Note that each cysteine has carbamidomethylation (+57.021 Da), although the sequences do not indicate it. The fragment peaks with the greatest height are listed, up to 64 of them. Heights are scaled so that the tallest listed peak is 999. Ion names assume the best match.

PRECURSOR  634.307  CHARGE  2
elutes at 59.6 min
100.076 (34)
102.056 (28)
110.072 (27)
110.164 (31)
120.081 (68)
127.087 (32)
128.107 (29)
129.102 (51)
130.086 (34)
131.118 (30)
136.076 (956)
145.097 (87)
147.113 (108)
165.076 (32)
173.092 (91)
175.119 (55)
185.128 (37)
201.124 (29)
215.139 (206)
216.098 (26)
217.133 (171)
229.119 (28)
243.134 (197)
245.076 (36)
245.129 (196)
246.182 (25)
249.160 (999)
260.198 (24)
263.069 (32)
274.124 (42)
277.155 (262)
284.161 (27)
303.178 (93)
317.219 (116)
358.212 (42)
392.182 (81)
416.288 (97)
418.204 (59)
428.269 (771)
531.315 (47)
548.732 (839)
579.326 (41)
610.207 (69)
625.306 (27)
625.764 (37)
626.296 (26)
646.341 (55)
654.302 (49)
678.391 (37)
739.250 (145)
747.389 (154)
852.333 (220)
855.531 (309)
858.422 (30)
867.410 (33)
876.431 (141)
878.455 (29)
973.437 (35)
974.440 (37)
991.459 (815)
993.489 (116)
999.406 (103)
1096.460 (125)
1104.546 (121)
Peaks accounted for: immonium E at 102.06, y_1-H2O at 129.10, y_1-NH3 at 130.09, immonium Y at 136.08, y_1 at 147.11, internal LD-CO at 201.12, internal LD at 229.12, internal DE at 245.08, a_2 at 249.16, y_2 at 260.20, b_2 at 277.16, y_3 at 317.22, b_3 at 392.18, y_4 at 416.29, y_5 at 531.32, prec-H2O^2+ at 625.31, y_6 at 646.34, y_7 at 747.39, b_7 at 852.33, y_8-H2O at 858.42, y_8 at 876.43, y_9-NH3 at 974.44, y_9 at 991.46, y_10 at 1104.55
Putative peptide: YLDETDDVGLK
Confidence: 99%
Close rivals: nothing close
Formula: C55H86N12O22
Theoretical neutral mass: 1266.5980 Da
Matched intensity: 50%
Backbone bonds with an ion: 10 of 10
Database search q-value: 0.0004
Protein's organism: Pristionchus pacificus
Neutral mass: 1266.599 Da
Residues whose order the peaks leave open: none

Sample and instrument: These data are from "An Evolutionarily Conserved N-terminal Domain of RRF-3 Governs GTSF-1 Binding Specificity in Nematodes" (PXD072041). The study's record names Caenorhabditis briggsae and Pristionchus pacificus. The study tests whether the nematode GTSF-1 binds the RNA-dependent RNA polymerase RRF-3, rather than PIWI, across nematode species, and maps the binding domain. Immunoprecipitation with mass spectrometry of GTSF-1 from gravid adult lysates of C. briggsae and P. pacificus was compared with rabbit IgG control pull-downs or gtsf-1 deletion animals, with 4 biological replicates. Sample conditions: material: whole animals (gravid adults); genotype: wild type; treatment: IgG control (rabbit IgG); time: adult; extract: immunoprecipitation. The digest was prepared with trypsin. The peptide ions were fragmented by HCD; the mass spectrometer was Q Exactive Plus.